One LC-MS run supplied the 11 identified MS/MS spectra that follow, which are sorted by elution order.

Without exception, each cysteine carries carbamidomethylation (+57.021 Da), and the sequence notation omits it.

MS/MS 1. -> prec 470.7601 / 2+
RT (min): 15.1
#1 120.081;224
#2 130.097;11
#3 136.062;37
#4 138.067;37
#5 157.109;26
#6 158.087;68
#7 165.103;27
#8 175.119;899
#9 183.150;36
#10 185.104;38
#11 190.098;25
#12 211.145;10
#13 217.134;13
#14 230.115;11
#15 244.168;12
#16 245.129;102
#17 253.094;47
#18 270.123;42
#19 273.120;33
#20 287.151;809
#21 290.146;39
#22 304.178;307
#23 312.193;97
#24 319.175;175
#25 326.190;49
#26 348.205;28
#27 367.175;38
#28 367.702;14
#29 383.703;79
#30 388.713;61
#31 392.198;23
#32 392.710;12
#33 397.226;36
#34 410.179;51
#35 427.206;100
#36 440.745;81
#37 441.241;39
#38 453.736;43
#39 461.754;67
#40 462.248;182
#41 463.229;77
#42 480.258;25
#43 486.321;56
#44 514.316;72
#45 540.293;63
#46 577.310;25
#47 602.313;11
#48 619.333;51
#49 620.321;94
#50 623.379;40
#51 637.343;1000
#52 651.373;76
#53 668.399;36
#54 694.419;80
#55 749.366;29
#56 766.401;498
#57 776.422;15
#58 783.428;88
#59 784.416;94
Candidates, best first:
1) FRPLHDR (confidence 99%)
Calculated mass: 939.5039 Da
Observed mass: 939.506 Da
Labelled peaks: {"120.081": "F immonium", "157.109": "y1-H2O", "175.119": "y1", "183.150": "int(PL-CO)", "211.145": "int(PL)", "253.094": "int(HD)", "273.120": "y2-NH3", "287.151": "b2-NH3", "290.146": "y2", "304.178": "b2", "319.175": "y5++", "326.190": "b5++", "348.205": "int(PLH)", "383.703": "b6++", "388.713": "y6-NH3++", "397.226": "y6++", "410.179": "y3-NH3", "427.206": "y3", "461.754": "p-H2O++", "462.248": "p-NH3++", "463.229": "int(PLHD)", "486.321": "a4", "514.316": "b4", "540.293": "y4", "619.333": "y5-H2O", "620.321": "y5-NH3", "623.379": "a5", "637.343": "y5", "651.373": "b5", "766.401": "b6", "776.422": "y6-NH3"}

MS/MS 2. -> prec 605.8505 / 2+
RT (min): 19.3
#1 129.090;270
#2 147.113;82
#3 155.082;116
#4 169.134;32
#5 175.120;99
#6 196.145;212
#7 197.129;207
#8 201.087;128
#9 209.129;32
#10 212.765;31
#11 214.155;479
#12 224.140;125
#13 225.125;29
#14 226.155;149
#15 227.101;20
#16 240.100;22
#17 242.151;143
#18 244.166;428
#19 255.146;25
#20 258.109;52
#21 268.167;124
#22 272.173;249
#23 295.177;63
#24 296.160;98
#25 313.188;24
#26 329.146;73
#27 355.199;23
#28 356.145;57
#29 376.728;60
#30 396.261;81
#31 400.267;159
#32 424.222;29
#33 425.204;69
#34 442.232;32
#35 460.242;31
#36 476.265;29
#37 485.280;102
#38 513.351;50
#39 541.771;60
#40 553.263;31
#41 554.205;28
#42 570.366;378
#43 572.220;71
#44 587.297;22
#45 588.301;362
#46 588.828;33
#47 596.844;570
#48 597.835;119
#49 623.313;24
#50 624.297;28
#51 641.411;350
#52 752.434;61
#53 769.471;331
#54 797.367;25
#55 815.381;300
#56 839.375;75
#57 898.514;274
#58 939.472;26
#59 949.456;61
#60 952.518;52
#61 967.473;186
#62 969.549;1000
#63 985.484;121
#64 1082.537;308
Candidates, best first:
1) QIAEQAGIKPR (confidence 99%)
Calculated mass: 1209.6830 Da
Observed mass: 1209.686 Da
Labelled peaks: {"175.120": "y1", "201.087": "int(AE)", "214.155": "a2", "224.140": "b2-H2O", "225.125": "b2-NH3", "226.155": "int(KP)", "240.100": "int(EQ-H2O)", "242.151": "b2", "255.146": "y2-NH3", "258.109": "int(EQ)", "272.173": "y2", "295.177": "b3-H2O", "296.160": "b3-NH3", "313.188": "b3", "329.146": "int(AEQ)", "376.728": "y7-NH3++", "396.261": "int(GIKP)", "400.267": "y3", "424.222": "b4-H2O", "425.204": "b4-NH3", "442.232": "b4", "485.280": "y9++", "513.351": "y4", "553.263": "b5-NH3", "596.844": "p-H2O++", "623.313": "b6-H2O", "624.297": "b6-NH3", "641.411": "y6", "769.471": "y7", "898.514": "y8", "952.518": "y9-NH3", "969.549": "y9"}

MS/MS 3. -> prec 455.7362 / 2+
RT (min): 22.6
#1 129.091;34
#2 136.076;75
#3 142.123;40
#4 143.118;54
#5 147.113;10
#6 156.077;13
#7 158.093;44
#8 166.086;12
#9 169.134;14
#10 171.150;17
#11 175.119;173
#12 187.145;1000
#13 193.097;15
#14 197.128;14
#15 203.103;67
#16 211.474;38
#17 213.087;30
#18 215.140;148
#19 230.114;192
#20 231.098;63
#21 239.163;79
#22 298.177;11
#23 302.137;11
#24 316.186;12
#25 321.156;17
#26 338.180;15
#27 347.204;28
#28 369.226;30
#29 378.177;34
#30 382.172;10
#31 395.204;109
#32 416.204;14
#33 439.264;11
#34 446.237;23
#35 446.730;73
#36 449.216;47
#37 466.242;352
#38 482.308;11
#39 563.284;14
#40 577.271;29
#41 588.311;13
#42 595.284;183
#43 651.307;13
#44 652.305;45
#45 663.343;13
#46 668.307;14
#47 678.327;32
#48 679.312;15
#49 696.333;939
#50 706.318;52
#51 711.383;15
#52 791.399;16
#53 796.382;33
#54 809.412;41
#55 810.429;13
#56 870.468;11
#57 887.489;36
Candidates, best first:
1) TLTEAGYR (confidence 99%)
Calculated mass: 909.4556 Da
Observed mass: 909.458 Da
Labelled peaks: {"136.076": "Y immonium", "158.093": "y1-NH3", "175.119": "y1", "187.145": "a2", "197.128": "b2-H2O", "203.103": "int(TE-CO)", "213.087": "int(TE-H2O)", "215.140": "b2", "231.098": "int(TE)", "298.177": "b3-H2O", "302.137": "int(TEA)", "316.186": "b3", "321.156": "y2-NH3", "338.180": "y2", "378.177": "y3-NH3", "395.204": "y3", "446.730": "p-H2O++", "449.216": "y4-NH3", "466.242": "y4", "577.271": "y5-H2O", "595.284": "y5", "678.327": "y6-H2O", "679.312": "y6-NH3", "696.333": "y6", "791.399": "y7-H2O", "809.412": "y7"}

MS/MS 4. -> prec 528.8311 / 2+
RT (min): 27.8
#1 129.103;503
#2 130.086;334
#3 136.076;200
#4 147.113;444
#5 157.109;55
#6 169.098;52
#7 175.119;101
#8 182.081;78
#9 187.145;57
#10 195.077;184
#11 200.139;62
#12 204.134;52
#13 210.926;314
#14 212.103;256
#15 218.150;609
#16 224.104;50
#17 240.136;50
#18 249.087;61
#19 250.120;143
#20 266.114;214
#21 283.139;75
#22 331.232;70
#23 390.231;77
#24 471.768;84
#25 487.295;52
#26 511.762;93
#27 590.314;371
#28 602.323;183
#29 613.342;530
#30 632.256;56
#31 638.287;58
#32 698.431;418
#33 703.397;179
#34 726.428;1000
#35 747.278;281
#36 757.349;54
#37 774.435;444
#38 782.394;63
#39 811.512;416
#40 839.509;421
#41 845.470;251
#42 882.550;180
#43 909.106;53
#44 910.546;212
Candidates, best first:
1) RNLTGAIIAK (confidence 90%)
Calculated mass: 1055.6451 Da
Observed mass: 1055.648 Da
Labelled peaks: {"129.103": "y1-H2O", "130.086": "y1-NH3", "147.113": "y1", "200.139": "y2-H2O", "218.150": "y2", "331.232": "y3", "613.342": "b6", "698.431": "a7", "726.428": "b7", "811.512": "a8", "839.509": "b8", "882.550": "y9-H2O", "910.546": "b9"}

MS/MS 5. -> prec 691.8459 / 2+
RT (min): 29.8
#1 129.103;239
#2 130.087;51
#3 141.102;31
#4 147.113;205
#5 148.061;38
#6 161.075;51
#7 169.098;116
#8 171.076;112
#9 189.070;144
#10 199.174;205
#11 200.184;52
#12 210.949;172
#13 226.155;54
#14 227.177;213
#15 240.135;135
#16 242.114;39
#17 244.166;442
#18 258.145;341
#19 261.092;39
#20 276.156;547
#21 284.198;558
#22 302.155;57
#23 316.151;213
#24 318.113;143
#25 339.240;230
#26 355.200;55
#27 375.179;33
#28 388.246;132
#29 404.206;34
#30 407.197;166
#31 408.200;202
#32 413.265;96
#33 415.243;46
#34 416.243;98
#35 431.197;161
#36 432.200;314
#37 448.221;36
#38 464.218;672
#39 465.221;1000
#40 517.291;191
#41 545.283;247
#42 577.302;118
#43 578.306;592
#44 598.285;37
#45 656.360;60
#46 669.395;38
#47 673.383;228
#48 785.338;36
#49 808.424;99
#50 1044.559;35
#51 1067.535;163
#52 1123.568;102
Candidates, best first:
1) STAPLKAPEGDPAE (confidence 90%)
Calculated mass: 1381.6725 Da
Observed mass: 1381.677 Da
Labelled peaks: {"148.061": "y1", "171.076": "b2-H2O", "242.114": "b3-H2O", "316.151": "y3", "669.395": "b7", "785.338": "y8", "1067.535": "b11", "1123.568": "y11"}

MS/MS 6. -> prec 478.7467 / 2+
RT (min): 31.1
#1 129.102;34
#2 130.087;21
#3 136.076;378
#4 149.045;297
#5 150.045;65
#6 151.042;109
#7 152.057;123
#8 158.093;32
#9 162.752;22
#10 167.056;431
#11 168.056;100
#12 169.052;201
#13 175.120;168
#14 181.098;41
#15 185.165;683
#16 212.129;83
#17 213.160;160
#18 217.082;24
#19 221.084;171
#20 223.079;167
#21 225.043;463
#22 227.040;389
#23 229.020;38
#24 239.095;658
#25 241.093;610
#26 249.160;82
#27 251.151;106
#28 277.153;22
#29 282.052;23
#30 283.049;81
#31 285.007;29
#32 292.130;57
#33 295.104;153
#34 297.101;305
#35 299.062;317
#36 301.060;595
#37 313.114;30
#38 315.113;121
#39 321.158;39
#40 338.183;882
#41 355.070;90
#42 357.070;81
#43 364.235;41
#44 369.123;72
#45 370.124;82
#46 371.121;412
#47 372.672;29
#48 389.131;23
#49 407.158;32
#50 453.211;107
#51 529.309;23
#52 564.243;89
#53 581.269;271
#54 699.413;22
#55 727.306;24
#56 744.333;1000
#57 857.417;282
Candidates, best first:
1) VLYQDYR (confidence 99%)
Calculated mass: 955.4763 Da
Observed mass: 955.479 Da
Labelled peaks: {"136.076": "Y immonium", "158.093": "y1-NH3", "175.120": "y1", "185.165": "a2", "213.160": "b2", "321.158": "y2-NH3", "338.183": "y2", "372.672": "y5++", "407.158": "int(YQD)", "453.211": "y3", "564.243": "y4-NH3", "581.269": "y4", "727.306": "y5-NH3", "744.333": "y5", "857.417": "y6"}

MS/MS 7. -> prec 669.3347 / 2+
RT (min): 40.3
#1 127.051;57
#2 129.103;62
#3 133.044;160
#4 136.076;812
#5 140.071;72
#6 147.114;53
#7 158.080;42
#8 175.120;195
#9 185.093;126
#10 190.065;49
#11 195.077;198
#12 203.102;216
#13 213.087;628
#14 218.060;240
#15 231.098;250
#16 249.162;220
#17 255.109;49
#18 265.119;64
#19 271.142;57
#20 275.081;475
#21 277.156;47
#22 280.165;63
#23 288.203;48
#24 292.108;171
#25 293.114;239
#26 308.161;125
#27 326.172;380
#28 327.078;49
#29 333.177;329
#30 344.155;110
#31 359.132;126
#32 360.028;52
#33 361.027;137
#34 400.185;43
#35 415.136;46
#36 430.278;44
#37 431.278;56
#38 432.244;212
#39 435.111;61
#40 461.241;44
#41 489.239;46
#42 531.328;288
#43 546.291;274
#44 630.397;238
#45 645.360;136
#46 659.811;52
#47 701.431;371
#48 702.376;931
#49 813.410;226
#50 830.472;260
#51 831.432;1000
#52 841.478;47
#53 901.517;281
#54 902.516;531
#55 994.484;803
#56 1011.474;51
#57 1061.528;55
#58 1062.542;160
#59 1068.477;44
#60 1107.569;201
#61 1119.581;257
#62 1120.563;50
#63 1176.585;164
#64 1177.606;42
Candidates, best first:
1) ETLYEGVNVGEK (confidence 99%)
Calculated mass: 1336.6511 Da
Observed mass: 1336.655 Da
Labelled peaks: {"129.103": "y1-H2O", "136.076": "Y immonium", "147.114": "y1", "203.102": "a2", "213.087": "b2-H2O", "231.098": "b2", "249.162": "int(LY-CO)", "265.119": "int(YE-CO)", "271.142": "int(GVN)", "277.156": "int(LY)", "293.114": "int(YE)", "326.172": "b3-H2O", "333.177": "y3", "400.185": "int(EGVN)", "432.244": "y4", "489.239": "b4-H2O", "546.291": "y5", "645.360": "y6", "702.376": "y7", "813.410": "y8-H2O", "831.432": "y8", "994.484": "y9", "1107.569": "y10"}
Probable second peptide in the scan: CGGCAEAVTAALR/2 at m/z 668.31, with y1 175.120, b2 218.060, b3 275.081, y2 288.203, y4 430.278, b4 435.111, y5 531.328, y6 630.397, y7 701.431, y8 830.472, y9 901.517

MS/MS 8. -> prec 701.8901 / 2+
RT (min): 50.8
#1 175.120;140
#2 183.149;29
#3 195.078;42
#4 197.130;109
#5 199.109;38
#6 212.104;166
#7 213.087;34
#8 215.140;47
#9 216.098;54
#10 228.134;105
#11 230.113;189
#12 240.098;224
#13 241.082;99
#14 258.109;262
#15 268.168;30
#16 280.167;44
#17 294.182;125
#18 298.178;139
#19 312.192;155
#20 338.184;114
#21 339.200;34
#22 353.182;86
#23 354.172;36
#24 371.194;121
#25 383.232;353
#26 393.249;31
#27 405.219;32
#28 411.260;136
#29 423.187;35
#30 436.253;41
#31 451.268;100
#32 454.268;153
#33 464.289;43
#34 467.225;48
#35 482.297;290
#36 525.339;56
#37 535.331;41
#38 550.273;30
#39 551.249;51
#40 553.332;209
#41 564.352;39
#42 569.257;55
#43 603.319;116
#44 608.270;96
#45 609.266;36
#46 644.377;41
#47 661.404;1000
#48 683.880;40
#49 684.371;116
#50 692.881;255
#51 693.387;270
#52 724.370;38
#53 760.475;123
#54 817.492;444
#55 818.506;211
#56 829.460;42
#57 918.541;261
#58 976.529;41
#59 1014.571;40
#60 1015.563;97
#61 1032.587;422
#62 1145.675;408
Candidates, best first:
1) QELNTGVPIIYR (confidence 99%)
Calculated mass: 1401.7616 Da
Observed mass: 1401.766 Da
Labelled peaks: {"175.120": "y1", "197.130": "int(VP)", "216.098": "int(NT)", "228.134": "int(LN)", "230.113": "a2", "240.098": "b2-H2O", "241.082": "b2-NH3", "258.109": "b2", "338.184": "y2", "353.182": "b3-H2O", "371.194": "b3", "451.268": "y3", "467.225": "b4-H2O", "564.352": "y4", "569.257": "b5-NH3", "644.377": "y5-NH3", "661.404": "y5", "692.881": "p-H2O++", "693.387": "p-H2O++ 13C", "724.370": "b7-H2O", "760.475": "y6", "817.492": "y7", "918.541": "y8", "1014.571": "y9-H2O", "1015.563": "y9-NH3", "1032.587": "y9", "1145.675": "y10"}

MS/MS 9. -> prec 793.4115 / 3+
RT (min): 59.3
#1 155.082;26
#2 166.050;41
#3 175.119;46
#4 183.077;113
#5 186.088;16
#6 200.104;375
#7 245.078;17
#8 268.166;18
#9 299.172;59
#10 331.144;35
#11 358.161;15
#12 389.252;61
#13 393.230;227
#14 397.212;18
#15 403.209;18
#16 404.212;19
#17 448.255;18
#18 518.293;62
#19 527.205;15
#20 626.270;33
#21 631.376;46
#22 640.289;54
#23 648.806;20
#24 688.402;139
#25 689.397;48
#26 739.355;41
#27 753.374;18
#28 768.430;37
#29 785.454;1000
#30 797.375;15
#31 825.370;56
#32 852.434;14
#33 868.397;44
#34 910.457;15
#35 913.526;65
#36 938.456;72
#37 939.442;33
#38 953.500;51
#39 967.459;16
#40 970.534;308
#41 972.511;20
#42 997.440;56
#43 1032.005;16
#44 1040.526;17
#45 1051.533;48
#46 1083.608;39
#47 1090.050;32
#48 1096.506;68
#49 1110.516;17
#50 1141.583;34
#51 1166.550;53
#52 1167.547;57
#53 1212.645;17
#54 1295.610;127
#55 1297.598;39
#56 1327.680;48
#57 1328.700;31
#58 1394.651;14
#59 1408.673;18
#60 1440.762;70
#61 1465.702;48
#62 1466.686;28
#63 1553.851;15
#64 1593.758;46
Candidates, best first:
1) AQVTCQHILDELGQPGLETIR (confidence 99%)
Calculated mass: 2377.2060 Da
Observed mass: 2377.213 Da
Labelled peaks: {"155.082": "int(PG)", "175.119": "y1", "183.077": "b2-NH3", "186.088": "int(GQ)", "200.104": "b2", "245.078": "int(DE)", "268.166": "int(PGL)", "299.172": "b3", "358.161": "int(LDE)", "389.252": "y3", "393.230": "y7++", "448.255": "y8-H2O++", "518.293": "y4", "527.205": "int(TCQH)", "631.376": "y5", "688.402": "y6", "768.430": "y7-NH3", "785.454": "y7", "797.375": "b14++", "825.370": "b7", "910.457": "a8", "913.526": "y8", "938.456": "b8", "953.500": "y9-NH3", "970.534": "y9", "1032.005": "y18-NH3++", "1040.526": "y18++", "1051.533": "b9", "1083.608": "y10", "1090.050": "y19++", "1166.550": "b10", "1167.547": "b10 13C", "1212.645": "y11", "1295.610": "b11", "1327.680": "y12", "1408.673": "b12", "1440.762": "y13", "1465.702": "b13", "1553.851": "y14", "1593.758": "b14"}

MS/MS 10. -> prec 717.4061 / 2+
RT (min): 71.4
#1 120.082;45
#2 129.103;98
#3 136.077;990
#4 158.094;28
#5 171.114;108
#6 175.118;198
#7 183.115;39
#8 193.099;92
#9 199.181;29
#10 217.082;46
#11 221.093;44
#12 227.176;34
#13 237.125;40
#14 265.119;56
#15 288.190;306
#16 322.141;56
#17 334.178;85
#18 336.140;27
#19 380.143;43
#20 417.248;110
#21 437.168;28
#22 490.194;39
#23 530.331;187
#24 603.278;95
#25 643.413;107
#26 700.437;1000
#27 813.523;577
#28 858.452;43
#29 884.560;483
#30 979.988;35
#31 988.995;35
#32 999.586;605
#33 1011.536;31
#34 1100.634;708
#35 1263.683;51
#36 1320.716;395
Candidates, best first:
1) IGYTDALGLIELR (confidence 99%)
Calculated mass: 1432.7926 Da
Observed mass: 1432.798 Da
Labelled peaks: {"136.077": "Y immonium", "158.094": "y1-NH3", "171.114": "b2", "175.118": "y1", "193.099": "int(GY-CO)", "199.181": "int(LI-CO)", "217.082": "int(TD)", "221.093": "int(GY)", "227.176": "int(LI)", "237.125": "int(YT-CO)", "265.119": "int(YT)", "322.141": "int(GYT)", "334.178": "b3", "380.143": "int(YTD)", "417.248": "y3", "437.168": "int(GYTD)", "530.331": "y4", "603.278": "b6-H2O", "643.413": "y5", "700.437": "y6", "813.523": "y7", "884.560": "y8", "999.586": "y9", "1100.634": "y10", "1263.683": "y11", "1320.716": "y12"}

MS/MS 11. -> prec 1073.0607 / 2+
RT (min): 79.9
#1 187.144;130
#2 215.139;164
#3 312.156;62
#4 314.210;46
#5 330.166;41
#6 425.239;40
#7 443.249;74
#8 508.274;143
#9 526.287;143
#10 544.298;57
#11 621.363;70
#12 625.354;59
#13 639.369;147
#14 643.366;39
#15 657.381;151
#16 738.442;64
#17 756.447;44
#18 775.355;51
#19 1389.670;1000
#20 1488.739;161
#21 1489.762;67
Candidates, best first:
1) TLLDTLVPAVEAFDEANAAGK (confidence 90%)
Calculated mass: 2144.1001 Da
Observed mass: 2144.107 Da
Labelled peaks: {"187.144": "a2", "215.139": "b2", "312.156": "int(LDT-H2O)", "330.166": "int(LDT)", "425.239": "b4-H2O", "443.249": "b4", "526.287": "b5-H2O", "544.298": "b5", "639.369": "b6-H2O", "657.381": "b6", "738.442": "b7-H2O", "756.447": "b7", "775.355": "y8", "1389.670": "y14", "1488.739": "y15"}

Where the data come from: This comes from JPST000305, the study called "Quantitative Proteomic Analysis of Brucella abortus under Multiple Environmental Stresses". Source species: Brucella abortus. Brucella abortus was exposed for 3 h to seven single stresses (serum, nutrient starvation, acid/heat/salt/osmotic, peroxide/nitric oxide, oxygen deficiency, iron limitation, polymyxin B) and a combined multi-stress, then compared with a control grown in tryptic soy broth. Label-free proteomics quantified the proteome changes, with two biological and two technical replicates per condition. Sample conditions: strain: 104-M; material: cells. Enzyme used for proteolysis: trypsin. Acquisition was done on Q Exactive.